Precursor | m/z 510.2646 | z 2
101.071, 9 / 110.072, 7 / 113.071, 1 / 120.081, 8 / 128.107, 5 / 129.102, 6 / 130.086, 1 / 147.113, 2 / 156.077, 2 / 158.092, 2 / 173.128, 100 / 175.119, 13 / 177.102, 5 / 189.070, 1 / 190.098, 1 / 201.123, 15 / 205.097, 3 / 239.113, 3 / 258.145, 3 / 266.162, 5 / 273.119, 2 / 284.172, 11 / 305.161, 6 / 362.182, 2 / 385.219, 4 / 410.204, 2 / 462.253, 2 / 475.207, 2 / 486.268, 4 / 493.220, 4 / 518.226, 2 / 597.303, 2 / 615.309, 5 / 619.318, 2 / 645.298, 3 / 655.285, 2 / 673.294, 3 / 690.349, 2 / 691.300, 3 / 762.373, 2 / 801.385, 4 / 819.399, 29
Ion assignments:
mz,ion
173.13,a2
819.40,y7
201.12,b2
284.17,y2
120.08,imm. F
110.07,imm. H
129.10,y1-H2O
266.16,y2-H2O
177.10,int. GF-CO
615.31,y5
486.27,y4
801.39,y7-H2O
385.22,y3
258.15,b3
205.10,int. GF
239.11,int. TH
410.20,y7++
147.11,y1
762.37,y6
597.30,y5-H2O
130.09,y1-NH3
Shortlist:
1. TVGFETTHK (prob. 99%)
Modifications: none | Monoisotopic mass: 1018.5084 Da | Explained intensity: 76% | Taxon: Chlamydomonas reinhardtii | Measured neutral mass: 1018.515 Da

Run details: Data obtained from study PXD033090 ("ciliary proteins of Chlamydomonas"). The sample originates from Chlamydomonas reinhardtii. Sample conditions: strain: 21gr (CC-1690, mt+); genotype: wild type; material: cilia. The peptides come from proteins digested with trypsin. Spectra were acquired by HCD fragmentation; the instrument was Q Exactive HF.